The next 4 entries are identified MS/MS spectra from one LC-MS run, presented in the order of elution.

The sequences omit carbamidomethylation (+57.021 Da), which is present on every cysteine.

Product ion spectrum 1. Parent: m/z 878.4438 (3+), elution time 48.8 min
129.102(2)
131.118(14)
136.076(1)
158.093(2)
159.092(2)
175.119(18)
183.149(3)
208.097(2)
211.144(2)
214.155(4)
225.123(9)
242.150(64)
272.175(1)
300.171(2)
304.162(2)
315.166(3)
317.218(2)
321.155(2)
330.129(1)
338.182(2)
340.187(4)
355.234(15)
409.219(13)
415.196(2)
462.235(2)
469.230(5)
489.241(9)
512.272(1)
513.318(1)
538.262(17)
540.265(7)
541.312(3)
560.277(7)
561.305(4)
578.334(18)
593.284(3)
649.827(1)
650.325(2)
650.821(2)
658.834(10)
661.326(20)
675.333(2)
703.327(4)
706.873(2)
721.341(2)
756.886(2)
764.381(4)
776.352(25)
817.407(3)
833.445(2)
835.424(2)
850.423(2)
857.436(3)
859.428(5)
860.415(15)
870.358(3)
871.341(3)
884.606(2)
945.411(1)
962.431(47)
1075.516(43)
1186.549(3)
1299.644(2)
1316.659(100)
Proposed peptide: [Acetyl]-ERFEVLGIPFSLQLWDTAGQER (prob. 0.90)
PTMs: acetylation on the N-terminus | Calculated monoisotopic mass: 2632.3286 Da | Source protein: Ras-related protein Rab-34 (RAB34, Q9BZG1)
Peak assignments: [(158.093, "y1-NH3"), (159.092, "immonium W"), (175.119, "y1"), (183.149, "int IP-CO"), (211.144, "int IP"), (214.155, "int LQ-CO"), (242.150, "int LQ"), (272.175, "int LW-CO"), (300.171, "int LW"), (304.162, "y2"), (355.234, "int LQL"), (415.196, "y3-NH3"), (489.241, "y4"), (538.262, "y9++"), (541.312, "int LQLW"), (560.277, "y5"), (593.284, "y10-H2O++"), (649.827, "y11-H2O++"), (650.325, "y11-NH3++"), (650.821, "y11-NH3++ M+1"), (658.834, "y11++"), (661.326, "y6"), (776.352, "y7"), (945.411, "y8-NH3"), (962.431, "y8"), (1075.516, "y9"), (1186.549, "y10-NH3"), (1316.659, "y11")]

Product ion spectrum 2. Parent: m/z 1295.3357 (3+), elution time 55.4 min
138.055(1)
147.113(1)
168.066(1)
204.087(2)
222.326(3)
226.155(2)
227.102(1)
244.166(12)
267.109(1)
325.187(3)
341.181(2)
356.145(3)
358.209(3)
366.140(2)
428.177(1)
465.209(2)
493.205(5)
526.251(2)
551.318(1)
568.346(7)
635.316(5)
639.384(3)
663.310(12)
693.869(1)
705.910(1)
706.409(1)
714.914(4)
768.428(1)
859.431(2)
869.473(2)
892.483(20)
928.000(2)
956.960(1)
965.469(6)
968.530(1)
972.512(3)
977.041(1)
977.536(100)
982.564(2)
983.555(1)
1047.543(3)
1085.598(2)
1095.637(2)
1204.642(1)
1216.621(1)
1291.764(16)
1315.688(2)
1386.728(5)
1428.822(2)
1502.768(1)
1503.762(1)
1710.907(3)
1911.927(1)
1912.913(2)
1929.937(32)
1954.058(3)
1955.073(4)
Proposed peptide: [Carbamyl]-MEKIWHHTFYNELRVAPEEHPTLLTEAPLNPK (prob. 0.90)
PTMs: carbamylation on the N-terminus | Calculated monoisotopic mass: 3882.9516 Da
Peak assignments: [(147.113, "y1"), (226.155, "y2-H2O"), (244.166, "y2"), (341.181, "y3-NH3"), (358.209, "y3"), (551.318, "y5-NH3"), (568.346, "y5"), (639.384, "y6"), (768.428, "y7"), (869.473, "y8"), (982.564, "y9"), (1095.637, "y10")]

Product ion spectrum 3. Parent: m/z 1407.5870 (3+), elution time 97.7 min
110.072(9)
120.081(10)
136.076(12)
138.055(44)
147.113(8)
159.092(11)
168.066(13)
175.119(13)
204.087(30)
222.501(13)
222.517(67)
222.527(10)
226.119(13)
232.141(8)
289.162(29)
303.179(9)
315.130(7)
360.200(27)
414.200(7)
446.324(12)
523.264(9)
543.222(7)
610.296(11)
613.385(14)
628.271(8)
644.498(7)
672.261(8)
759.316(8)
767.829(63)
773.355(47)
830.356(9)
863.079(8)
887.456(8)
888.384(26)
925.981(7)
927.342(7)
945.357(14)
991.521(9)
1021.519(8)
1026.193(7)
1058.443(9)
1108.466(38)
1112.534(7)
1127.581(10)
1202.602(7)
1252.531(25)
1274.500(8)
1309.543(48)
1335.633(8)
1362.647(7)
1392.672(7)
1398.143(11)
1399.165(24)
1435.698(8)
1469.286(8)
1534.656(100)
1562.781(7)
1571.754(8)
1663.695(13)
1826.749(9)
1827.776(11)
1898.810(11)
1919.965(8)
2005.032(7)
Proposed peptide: SADETWDSAIDTWSPSEWQMAYEPQGGSGYDYSYAGGR (prob. 0.90)
PTMs: none | Calculated monoisotopic mass: 4219.7290 Da | Source protein: Heterogeneous nuclear ribonucleoprotein K (HNRNPK, P61978)
Peak assignments: [(136.076, "immonium Y"), (159.092, "immonium W"), (175.119, "y1"), (226.119, "int PQ"), (232.141, "y2"), (289.162, "y3"), (360.200, "y4"), (523.264, "y5"), (610.296, "y6"), (628.271, "int PSEWQ"), (672.261, "b6-H2O"), (759.316, "y15-NH3++"), (767.829, "y15++"), (773.355, "y7"), (888.384, "y8"), (945.357, "b9-H2O"), (1058.443, "b10-H2O"), (1108.466, "y10"), (1252.531, "y12"), (1274.500, "b12-H2O"), (1309.543, "y13"), (1534.656, "y15"), (1663.695, "y16"), (1826.749, "y17")]

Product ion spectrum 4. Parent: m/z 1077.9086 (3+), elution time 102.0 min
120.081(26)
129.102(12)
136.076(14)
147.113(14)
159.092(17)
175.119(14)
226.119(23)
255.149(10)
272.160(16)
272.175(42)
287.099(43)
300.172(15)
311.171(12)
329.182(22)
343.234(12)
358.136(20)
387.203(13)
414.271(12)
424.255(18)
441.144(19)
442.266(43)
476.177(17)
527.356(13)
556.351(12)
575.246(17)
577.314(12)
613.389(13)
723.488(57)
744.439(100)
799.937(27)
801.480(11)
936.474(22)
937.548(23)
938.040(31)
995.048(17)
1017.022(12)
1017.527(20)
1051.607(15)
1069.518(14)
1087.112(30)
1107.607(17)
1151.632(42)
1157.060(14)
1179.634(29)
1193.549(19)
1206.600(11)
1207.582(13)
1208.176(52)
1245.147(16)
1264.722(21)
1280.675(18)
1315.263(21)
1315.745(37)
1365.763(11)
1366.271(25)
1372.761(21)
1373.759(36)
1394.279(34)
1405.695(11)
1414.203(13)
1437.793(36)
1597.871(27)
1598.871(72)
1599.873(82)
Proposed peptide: DGNASGTTLLEALDCILPPTRPTDKPLRLP (prob. 0.90)
PTMs: only the fixed ones | Calculated monoisotopic mass: 3230.6969 Da
Peak assignments: [(287.099, "b3"), (358.136, "b4"), (723.488, "y6"), (744.439, "y13++"), (937.548, "y16++"), (995.048, "y17++"), (1087.112, "y19++"), (1151.632, "y20++"), (1208.176, "y21++"), (1264.722, "y22++"), (1365.763, "y24++"), (1366.271, "y24++ M+1"), (1394.279, "y25++"), (1437.793, "y26++")]

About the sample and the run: Sample from Homo sapiens. Sample conditions: material: kidney tissue; method: LC-MS/MS, Q Exactive HF. Fragmentation mode: HCD.